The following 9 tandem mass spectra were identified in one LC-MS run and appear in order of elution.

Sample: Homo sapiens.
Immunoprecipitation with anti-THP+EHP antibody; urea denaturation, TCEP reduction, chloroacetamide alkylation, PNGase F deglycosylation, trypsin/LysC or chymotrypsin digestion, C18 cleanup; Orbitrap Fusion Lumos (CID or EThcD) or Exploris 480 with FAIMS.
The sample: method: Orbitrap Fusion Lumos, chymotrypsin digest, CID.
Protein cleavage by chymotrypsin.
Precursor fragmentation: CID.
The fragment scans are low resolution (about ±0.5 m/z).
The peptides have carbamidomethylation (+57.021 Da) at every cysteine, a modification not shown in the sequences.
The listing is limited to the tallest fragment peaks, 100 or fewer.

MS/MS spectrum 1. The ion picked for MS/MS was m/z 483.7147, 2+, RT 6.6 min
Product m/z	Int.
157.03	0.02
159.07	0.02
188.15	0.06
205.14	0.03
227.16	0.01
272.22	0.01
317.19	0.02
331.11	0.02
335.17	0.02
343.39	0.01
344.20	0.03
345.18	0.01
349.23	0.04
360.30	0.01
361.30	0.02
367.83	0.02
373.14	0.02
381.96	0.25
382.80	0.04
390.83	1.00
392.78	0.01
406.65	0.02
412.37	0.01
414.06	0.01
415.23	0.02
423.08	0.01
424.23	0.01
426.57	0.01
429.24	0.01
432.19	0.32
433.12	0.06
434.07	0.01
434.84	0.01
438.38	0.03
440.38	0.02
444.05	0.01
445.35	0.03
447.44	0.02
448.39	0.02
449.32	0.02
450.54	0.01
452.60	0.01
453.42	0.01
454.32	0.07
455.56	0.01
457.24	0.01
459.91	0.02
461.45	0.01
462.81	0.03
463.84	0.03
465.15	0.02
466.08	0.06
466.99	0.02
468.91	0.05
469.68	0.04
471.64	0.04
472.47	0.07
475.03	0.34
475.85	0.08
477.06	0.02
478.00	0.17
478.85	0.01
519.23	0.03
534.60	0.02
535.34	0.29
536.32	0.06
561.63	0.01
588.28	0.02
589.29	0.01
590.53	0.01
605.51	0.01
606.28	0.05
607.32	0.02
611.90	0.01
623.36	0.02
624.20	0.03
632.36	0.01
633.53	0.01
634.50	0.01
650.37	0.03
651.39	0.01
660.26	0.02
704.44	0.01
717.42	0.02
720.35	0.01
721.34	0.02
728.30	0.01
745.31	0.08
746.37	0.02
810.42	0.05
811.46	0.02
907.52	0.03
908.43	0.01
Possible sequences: {"RCDSSRW": "almost certain"}
Molecular formula: C38H59N15O13S; Explained intensity: 40%; From protein: Fibronectin (FN1, P02751); Residues: 2335-2341; Order not fixed by the main ion series: none
Marked peaks:
ion	m/z
y1	205.14
y4	535.34
y5	650.37
y6	810.42
b3	432.19
b4	519.23
b5	606.28
b6++	381.96
y1-NH3	188.15
y2-NH3	344.20
b3-NH3	415.23
b5-H2O	588.28
b6-NH3	745.31
parent-H2O++	475.03
b3 isotope	433.12
y4 isotope	536.32
b5 isotope	607.32
y5 isotope	651.39
b6-NH3 isotope	746.37
y6 isotope	811.46

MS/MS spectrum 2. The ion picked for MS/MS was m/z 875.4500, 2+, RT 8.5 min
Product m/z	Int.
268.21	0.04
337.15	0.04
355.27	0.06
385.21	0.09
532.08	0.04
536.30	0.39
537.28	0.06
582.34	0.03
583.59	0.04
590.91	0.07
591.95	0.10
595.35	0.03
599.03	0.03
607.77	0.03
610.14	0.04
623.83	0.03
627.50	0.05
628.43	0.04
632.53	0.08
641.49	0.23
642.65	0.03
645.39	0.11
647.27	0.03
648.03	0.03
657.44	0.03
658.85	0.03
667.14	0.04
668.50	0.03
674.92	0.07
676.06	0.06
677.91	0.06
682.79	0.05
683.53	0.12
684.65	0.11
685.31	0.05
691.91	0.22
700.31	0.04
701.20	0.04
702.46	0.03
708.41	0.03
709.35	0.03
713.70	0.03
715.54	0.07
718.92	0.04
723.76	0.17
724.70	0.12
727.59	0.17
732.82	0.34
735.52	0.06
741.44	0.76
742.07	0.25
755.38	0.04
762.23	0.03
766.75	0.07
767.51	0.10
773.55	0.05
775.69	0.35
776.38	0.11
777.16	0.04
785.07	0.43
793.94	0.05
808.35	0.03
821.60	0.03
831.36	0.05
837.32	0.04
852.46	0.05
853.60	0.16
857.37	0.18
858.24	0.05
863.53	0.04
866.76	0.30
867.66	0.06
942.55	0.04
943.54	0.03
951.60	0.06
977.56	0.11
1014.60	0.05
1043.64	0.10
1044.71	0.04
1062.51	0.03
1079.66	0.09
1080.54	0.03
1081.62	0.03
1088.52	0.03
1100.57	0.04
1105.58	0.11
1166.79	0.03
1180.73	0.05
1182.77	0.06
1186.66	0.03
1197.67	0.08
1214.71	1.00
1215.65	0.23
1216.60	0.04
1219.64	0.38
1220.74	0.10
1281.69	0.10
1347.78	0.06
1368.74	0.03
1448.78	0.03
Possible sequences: {"TVTTKNQNRGNPAVSY": "almost certain"}
Molecular formula: C73H120N24O26; Explained intensity: 52%; From protein: IgGFc-binding protein (FCGBP, Q9Y6R7); Order not fixed by the main ion series: T1-V2, P12-A13
Marked peaks:
ion	m/z
y5	536.30
y8	863.53
y9	977.56
y10	1105.58
y11	1219.64
y12	1347.78
y13	1448.78
y14++	775.69
b6	645.39
b7	773.55
b9	1043.64
b10	1100.57
b11	1214.71
b13++	691.91
b14++	741.44
b15++	785.07
y10-NH3	1088.52
b4-H2O	385.21
b7-H2O	755.38
b11-NH3	1197.67
a11	1186.66
parent-H2O++	866.76
y5 isotope	537.28
b9 isotope	1044.71
b11 isotope	1215.65
y11 isotope	1220.74

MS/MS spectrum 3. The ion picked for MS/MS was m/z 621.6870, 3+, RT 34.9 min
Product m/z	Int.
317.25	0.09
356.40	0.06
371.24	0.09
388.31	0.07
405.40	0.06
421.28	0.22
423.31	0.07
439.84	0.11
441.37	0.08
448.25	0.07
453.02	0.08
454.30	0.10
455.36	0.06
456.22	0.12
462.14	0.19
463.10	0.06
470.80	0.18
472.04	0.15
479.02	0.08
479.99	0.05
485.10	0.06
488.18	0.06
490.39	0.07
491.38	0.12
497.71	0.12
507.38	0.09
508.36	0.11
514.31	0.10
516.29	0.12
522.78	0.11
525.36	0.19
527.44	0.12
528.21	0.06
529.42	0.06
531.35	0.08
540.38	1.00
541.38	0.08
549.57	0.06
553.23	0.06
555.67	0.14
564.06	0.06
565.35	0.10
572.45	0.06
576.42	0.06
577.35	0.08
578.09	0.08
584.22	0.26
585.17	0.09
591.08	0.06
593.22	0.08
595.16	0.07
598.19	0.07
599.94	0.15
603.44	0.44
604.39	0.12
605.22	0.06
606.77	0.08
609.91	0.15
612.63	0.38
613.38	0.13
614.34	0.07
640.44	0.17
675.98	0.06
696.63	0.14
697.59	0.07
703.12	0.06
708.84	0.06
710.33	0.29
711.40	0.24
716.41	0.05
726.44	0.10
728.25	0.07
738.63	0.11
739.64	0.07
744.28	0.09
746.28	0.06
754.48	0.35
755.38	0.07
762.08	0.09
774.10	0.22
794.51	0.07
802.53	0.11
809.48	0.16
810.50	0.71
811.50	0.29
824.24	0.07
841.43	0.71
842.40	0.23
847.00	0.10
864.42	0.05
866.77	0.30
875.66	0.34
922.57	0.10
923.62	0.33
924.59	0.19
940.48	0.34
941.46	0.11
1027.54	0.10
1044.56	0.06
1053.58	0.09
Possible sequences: {"LGANGKVAVIVSNDHAGKL": "almost certain"}
Molecular formula: C81H139N25O25; Explained intensity: 46%; From protein: IgGFc-binding protein (FCGBP, Q9Y6R7); Residues: 5350-5368; Order not fixed by the main ion series: A3-V9, N13-D14, G17-K18
Marked peaks:
ion	m/z
y3	317.25
y4	388.31
y5	525.36
y8	841.43
y8++	421.28
y9	940.48
y9++	470.80
y10	1053.58
y10++	527.44
y17++	847.00
y18++	875.66
b9	810.50
b10	923.62
b12++	555.67
b15++	738.63
b16++	774.10
b18++	866.77
y4-NH3	371.24
y5-H2O	507.38
y5-NH3	508.36
b13-H2O++ or y12-H2O++	603.44
y12++ or b13++	612.63
b7 or y6	640.44
y7 or y15++	754.48
b17++ or y16-H2O++	802.53
y8 isotope	842.40
b10 isotope	924.59
y9 isotope	941.46

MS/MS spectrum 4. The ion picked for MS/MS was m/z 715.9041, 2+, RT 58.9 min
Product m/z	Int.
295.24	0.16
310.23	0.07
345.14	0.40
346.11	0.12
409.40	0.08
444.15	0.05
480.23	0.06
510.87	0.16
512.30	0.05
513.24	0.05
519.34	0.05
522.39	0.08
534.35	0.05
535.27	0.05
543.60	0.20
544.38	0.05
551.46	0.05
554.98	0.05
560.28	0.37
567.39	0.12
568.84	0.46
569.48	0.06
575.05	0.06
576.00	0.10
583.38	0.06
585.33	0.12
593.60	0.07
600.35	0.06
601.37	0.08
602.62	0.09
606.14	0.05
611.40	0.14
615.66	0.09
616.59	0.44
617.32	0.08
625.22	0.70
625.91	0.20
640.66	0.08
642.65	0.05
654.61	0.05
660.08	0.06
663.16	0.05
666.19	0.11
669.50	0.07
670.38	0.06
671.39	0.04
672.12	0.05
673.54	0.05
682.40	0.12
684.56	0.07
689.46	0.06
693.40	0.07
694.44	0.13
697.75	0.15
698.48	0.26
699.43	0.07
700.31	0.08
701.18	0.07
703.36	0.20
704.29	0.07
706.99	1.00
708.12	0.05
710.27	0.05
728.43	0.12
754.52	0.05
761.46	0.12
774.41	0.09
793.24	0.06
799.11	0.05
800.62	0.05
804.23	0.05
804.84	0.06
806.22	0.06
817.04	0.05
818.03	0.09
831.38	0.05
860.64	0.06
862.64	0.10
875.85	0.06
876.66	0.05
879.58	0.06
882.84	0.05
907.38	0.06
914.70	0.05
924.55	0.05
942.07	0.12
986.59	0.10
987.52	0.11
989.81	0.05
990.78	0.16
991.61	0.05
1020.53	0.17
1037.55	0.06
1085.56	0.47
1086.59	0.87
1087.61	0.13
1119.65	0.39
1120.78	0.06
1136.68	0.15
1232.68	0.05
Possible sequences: {"QQKSGQAPVLVIY": "almost certain"}
Molecular formula: C65H107N17O19; Explained intensity: 24%; From protein: Immunoglobulin lambda variable 3-10 (IGLV3-10, A0A075B6K4); Residues: 55-67; Order not fixed by the main ion series: Q1-Q6, P8-V9, I12-Y13
Marked peaks:
ion	m/z
y2	295.24
y6	703.36
y7	774.41
b7	728.43
b9	924.55
b10	1037.55
b11	1136.68
b11++	568.84
b5-NH3	512.30
b10-NH3	1020.53
b11-NH3	1119.65
b12-NH3	1232.68
parent-H2O++	706.99
y6 isotope	704.29
b11-NH3 isotope	1120.78

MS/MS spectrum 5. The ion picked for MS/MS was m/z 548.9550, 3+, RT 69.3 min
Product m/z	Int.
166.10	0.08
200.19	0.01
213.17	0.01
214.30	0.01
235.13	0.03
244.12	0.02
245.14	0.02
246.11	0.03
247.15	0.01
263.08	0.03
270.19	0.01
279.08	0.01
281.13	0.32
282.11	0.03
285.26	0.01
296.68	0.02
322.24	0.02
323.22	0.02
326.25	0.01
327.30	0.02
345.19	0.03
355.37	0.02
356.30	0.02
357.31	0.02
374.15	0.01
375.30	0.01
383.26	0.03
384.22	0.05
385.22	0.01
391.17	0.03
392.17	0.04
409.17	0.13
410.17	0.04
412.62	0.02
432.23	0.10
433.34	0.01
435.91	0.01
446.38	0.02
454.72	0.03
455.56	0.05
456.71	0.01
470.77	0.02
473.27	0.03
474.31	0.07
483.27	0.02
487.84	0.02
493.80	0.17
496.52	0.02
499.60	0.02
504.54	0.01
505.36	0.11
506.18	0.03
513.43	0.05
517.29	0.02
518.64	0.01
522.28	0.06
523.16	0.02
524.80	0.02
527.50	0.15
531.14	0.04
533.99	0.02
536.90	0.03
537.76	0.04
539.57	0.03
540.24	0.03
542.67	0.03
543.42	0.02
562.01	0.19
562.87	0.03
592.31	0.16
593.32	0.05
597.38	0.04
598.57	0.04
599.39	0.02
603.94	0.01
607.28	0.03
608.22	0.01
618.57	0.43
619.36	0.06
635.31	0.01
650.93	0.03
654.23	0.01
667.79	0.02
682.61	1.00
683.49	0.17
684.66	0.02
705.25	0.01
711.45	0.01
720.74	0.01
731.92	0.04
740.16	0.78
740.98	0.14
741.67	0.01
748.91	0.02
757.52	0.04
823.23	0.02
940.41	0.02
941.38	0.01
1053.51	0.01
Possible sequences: {"DLRLVGGDNLCSGRL": "highly likely"}
Molecular formula: C67H117N23O23S; Explained intensity: 11%; From protein: CD5 antigen-like (CD5L, O43866); Residues: 243-257; Order not fixed by the main ion series: D1-V5, D8-N9, G13-L15
Marked peaks:
ion	m/z
y3	345.19
y4	432.23
y5	592.31
b5	597.38
b7++	356.30
b9	940.41
b9++	470.77
b10++	527.50
b11++	607.28
b12++	650.93
y4 isotope	433.34
y5 isotope	593.32
b9 isotope	941.38

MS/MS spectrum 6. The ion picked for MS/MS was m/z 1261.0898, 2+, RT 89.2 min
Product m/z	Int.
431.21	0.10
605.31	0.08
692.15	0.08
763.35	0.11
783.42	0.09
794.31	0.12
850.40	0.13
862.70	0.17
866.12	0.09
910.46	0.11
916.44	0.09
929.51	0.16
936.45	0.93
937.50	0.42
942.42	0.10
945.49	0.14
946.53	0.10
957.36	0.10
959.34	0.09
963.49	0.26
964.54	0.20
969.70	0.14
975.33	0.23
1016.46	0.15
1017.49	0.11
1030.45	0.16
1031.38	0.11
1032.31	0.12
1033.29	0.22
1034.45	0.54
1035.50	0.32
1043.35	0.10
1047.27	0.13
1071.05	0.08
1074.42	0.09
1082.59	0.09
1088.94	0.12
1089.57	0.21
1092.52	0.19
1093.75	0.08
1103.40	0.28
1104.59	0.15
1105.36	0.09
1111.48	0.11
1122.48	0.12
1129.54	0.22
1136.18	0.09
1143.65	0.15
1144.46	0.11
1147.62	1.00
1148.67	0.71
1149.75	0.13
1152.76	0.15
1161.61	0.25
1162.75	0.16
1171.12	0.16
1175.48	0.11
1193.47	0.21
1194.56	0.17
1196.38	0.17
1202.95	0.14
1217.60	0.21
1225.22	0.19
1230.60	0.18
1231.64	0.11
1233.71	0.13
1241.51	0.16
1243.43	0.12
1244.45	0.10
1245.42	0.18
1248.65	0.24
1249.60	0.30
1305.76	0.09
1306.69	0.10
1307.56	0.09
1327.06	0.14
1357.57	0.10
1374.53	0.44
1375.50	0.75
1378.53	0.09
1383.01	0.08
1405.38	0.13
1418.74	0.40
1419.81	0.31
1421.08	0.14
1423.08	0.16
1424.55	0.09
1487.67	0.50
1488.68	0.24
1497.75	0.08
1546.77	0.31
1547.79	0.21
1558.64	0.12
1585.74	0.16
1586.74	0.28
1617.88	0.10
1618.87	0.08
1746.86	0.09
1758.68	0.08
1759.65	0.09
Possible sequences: {"SGSKSGTSASLAITGLQAEDEADYY": "almost certain"}
Molecular formula: C106H165N27O44; Explained intensity: 45%; From protein: Immunoglobulin lambda variable 1-40 (IGLV1-40, P01703); Residues: 84-108; Order not fixed by the main ion series: G2-T7, S8-A9, D20-Y25
Marked peaks:
ion	m/z
y8	975.33
y9	1103.40
y12	1374.53
y13	1487.67
y14	1558.64
y16	1758.68
y24++	1217.60
b7	605.31
b9	763.35
b10	850.40
b11	963.49
b12	1034.45
b13	1147.62
b14	1248.65
b15	1305.76
b16	1418.74
b17	1546.77
b18	1617.88
b19	1746.86
y8-H2O	957.36
y12-NH3	1357.57
b11-H2O	945.49
b12-H2O	1016.46
b13-H2O	1129.54
b14-H2O	1230.60
b11 isotope	964.54
b12 isotope	1035.50
y9 isotope	1104.59
b13 isotope	1148.67
b16 isotope	1419.81
y13 isotope	1488.68
b17 isotope	1547.79
b18 isotope	1618.87
y16 isotope	1759.65

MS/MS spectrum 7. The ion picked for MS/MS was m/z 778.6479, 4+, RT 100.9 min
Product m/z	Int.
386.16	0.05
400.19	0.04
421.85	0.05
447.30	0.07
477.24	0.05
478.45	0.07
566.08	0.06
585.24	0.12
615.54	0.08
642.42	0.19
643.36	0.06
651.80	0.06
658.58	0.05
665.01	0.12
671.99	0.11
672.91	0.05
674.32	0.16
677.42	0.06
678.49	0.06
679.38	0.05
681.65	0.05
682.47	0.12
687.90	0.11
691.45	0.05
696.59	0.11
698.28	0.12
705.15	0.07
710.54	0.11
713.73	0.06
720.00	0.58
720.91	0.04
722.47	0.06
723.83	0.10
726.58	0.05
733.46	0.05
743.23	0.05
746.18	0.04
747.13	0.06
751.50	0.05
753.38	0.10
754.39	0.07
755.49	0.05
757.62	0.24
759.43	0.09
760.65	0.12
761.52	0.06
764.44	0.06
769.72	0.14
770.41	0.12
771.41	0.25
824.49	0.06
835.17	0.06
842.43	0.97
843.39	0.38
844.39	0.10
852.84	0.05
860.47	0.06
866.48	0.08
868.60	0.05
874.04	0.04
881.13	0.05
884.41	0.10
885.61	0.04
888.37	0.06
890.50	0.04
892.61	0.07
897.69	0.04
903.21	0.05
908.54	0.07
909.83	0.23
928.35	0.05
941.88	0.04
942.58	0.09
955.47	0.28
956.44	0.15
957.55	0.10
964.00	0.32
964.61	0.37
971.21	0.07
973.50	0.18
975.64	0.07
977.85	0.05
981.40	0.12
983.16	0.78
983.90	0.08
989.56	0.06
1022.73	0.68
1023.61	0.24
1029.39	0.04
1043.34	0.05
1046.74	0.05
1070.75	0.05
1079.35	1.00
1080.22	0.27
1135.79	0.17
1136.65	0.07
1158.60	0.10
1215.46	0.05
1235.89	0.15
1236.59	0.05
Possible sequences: {"AVAATDCIAKEVVDPTKCNLLAEKQYGF": "highly likely"}
Molecular formula: C136H219N35O44S2; Explained intensity: 55%; From protein: Alpha-2-HS-glycoprotein (AHSG, P12763); Residues: 202-229; Order not fixed by the main ion series: A1-V2, A3-V12, D14-K17, C18-N19, K24-Q25
Marked peaks:
ion	m/z
y5	642.42
y6	771.41
y7	842.43
y8	955.47
y11++	671.99
y15++	892.61
y26+++	981.40
b12++	615.54
b13++	665.01
b19++	1022.73
b20++	1079.35
b20+++	720.00
b21++	1135.79
b21+++	757.62
b23++	1235.89
b25+++	909.83
b26+++	964.00
b27+++	983.16
y6-H2O	753.38
a10	973.50
y5 isotope	643.36
y7 isotope	843.39
y8 isotope	956.44

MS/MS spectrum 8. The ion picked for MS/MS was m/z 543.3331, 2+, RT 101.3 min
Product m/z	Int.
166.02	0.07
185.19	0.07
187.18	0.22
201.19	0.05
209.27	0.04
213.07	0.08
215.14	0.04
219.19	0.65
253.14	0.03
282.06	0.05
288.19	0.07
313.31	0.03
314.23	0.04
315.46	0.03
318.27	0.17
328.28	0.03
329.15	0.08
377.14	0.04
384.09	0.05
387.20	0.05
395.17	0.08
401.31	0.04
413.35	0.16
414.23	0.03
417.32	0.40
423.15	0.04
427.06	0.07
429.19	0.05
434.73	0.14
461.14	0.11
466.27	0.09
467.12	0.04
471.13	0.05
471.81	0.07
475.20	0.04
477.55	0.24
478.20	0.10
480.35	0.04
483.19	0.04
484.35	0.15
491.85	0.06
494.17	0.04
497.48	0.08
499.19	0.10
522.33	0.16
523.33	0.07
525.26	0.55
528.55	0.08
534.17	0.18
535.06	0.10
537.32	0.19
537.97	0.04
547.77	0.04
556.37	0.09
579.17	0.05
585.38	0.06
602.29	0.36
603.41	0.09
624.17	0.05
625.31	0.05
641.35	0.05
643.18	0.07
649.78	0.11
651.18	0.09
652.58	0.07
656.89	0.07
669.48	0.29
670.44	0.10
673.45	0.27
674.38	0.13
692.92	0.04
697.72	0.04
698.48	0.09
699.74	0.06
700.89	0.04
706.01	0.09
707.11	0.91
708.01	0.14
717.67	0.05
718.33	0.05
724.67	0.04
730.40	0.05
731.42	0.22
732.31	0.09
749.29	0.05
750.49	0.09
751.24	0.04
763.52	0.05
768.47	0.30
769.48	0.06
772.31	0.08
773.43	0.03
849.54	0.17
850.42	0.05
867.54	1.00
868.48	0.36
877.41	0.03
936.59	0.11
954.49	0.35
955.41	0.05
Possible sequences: {"LVTVAGQVVSL": "almost certain"}
Molecular formula: C49H88N12O15; Explained intensity: 46%; From protein: IgGFc-binding protein (FCGBP, Q9Y6R7); Residues: 4911-4921; Order not fixed by the main ion series: L1-T3, G6-Q7
Marked peaks:
ion	m/z
y2	219.19
y3	318.27
y4	417.32
y6	602.29
y7	673.45
b3	314.23
b4	413.35
b5	484.35
b7	669.48
b8	768.47
b9	867.54
b10	954.49
y2-H2O	201.19
y6-NH3	585.38
b5-H2O	466.27
b8-H2O	750.49
b9-H2O	849.54
b10-H2O	936.59
a2	185.19
b4 isotope	414.23
y6 isotope	603.41
b7 isotope	670.44
y7 isotope	674.38
b8 isotope	769.48
b9-H2O isotope	850.42
b9 isotope	868.48
b10 isotope	955.41

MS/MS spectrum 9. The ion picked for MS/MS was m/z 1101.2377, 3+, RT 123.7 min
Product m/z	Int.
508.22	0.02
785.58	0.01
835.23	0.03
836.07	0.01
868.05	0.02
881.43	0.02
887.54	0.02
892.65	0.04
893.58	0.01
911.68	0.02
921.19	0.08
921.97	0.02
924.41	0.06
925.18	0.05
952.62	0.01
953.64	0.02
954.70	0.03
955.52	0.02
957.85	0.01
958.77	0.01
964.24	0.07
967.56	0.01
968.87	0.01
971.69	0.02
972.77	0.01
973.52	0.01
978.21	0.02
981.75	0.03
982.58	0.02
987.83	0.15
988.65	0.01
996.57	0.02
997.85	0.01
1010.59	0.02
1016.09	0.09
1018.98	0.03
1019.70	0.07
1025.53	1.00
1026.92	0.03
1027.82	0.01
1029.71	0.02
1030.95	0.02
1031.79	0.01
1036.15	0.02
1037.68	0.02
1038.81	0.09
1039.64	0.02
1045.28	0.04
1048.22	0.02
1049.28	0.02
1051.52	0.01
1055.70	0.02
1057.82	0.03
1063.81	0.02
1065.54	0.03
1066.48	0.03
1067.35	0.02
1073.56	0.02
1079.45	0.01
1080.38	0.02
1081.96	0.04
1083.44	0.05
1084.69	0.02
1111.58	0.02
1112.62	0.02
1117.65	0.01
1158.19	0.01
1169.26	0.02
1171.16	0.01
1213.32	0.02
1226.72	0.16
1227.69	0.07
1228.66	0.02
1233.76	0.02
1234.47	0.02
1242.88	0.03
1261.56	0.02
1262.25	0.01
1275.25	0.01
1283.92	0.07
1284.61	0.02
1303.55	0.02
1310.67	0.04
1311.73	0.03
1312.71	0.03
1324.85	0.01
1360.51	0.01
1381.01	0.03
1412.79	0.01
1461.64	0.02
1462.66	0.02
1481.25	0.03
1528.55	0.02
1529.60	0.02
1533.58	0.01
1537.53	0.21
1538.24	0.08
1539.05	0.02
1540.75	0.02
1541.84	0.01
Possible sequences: {"AVTSILRVAAEDWKKGDTFSCMVGHEALPL": "highly likely"}
Molecular formula: C146H233N39O44S2; Explained intensity: 47%; From protein: Immunoglobulin heavy constant alpha 1 (IGHA1, P01876); Residues: 293-322; Order not fixed by the main ion series: A1-A9, A10-D12, W13-K14, K15-F19, S20-V23, G24-A27, P29-L30
Marked peaks:
ion	m/z
b9	911.68
b12	1226.72
b14	1540.75
b19++	1045.28
b23++	1283.92
b27+++	987.83
b28++	1537.53
b28+++	1025.53
y18++ or y28-H2O+++	1038.81
b12 isotope	1227.69
b14 isotope	1541.84